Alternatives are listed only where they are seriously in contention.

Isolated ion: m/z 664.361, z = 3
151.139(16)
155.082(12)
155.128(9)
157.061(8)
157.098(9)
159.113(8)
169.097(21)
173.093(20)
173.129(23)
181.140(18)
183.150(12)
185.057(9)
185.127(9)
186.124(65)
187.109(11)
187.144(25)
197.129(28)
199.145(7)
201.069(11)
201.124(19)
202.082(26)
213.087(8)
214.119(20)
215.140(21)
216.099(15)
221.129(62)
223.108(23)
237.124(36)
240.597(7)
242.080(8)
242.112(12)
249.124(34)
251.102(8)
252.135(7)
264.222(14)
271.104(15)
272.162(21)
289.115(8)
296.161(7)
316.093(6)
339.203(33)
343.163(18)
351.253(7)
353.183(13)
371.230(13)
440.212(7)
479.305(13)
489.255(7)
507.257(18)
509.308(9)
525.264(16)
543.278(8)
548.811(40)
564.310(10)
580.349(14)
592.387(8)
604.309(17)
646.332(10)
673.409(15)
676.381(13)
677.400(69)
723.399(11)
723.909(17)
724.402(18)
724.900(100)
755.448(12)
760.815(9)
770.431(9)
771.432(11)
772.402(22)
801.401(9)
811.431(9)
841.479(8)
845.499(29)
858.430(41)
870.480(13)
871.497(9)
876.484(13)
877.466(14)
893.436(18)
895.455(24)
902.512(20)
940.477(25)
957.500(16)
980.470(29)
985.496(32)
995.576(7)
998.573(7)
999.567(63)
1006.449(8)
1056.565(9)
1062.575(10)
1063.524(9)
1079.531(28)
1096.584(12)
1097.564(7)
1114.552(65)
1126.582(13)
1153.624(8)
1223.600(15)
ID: TSGPLSPPTGPPGPAPAGPAVR[+10.0083]
Estimated confidence: 99%
Chemical formula: C82[13C]6H141N21[15N]4O27 | Monoisotopic mass: 1990.0511 Da | Share of listed intensity explained: 28% | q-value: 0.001 | From protein: Tuberin (TSC2, P49815) | Location: 659-680 | Measured neutral mass: 1990.061 Da
Peak identities:
m/z 185.127: y(1)+
m/z 509.308: y(5)+
m/z 580.349: y(6)+
m/z 677.400: y(7)+
m/z 339.203: y(7)++
m/z 845.499: y(9)+
m/z 902.512: y(10)+
m/z 999.567: y(11)+
m/z 548.811: y(12)++
m/z 676.381: y(15)++
m/z 724.900: y(16)++
m/z 343.163: b(4)+
m/z 543.278: b(6)+
m/z 895.455: b(10)+
m/z 525.264: b(6)-H2O+
m/z 242.112: internal-SGP
m/z 252.135: internal-GPP
m/z 296.161: internal-PPT
m/z 353.183: internal-PPTG
m/z 507.257: internal-PTGPPG

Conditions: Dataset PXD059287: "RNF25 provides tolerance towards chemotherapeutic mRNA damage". In terms of species, the sample is from Homo sapiens. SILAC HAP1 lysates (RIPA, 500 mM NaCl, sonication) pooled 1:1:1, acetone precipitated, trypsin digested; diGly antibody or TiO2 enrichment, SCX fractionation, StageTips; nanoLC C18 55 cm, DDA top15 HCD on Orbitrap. Sample details: strain: HAP1; material: cells; dose: 5 µM; time: 4 hours; extract: diGly (ubiquitin remnant) peptide enrichment. Protein cleavage by trypsin. Fragmentation by HCD; spectra measured on Q Exactive Plus.